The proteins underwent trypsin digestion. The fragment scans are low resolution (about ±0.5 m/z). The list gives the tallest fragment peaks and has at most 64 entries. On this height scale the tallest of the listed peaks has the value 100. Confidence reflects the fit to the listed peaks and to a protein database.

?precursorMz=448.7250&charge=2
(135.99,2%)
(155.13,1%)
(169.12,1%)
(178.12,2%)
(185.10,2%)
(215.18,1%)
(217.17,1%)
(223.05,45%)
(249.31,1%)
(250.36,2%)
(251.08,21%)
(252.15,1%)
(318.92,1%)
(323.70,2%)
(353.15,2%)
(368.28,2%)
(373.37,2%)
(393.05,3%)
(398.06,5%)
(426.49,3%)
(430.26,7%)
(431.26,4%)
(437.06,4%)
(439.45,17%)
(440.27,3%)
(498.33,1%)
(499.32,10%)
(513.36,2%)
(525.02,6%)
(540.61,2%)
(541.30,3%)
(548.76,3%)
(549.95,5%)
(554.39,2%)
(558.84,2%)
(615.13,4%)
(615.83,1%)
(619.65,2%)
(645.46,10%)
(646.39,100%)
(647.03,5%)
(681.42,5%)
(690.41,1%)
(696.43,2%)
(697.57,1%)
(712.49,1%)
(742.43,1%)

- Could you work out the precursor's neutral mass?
  895.435 Da = 2 × (m/z − 1.00728).

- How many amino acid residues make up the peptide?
  Residue count: 7.

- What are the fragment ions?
  499.32,y4
646.39,y5
251.08,b2
398.06,b3
223.05,a2
439.45,precursor-H2O²⁺
135.99,immonium Y

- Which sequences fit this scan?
  SYFMNVK[+8.0142] (good)

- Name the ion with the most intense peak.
  The peak at m/z 646.39 comes from y5, that is, the last 5 residues (FMNVK), charge 1+.

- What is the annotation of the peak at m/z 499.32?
  The ion at m/z 499.32 is y4, corresponding to the last 4 residues (MNVK), charge 1+.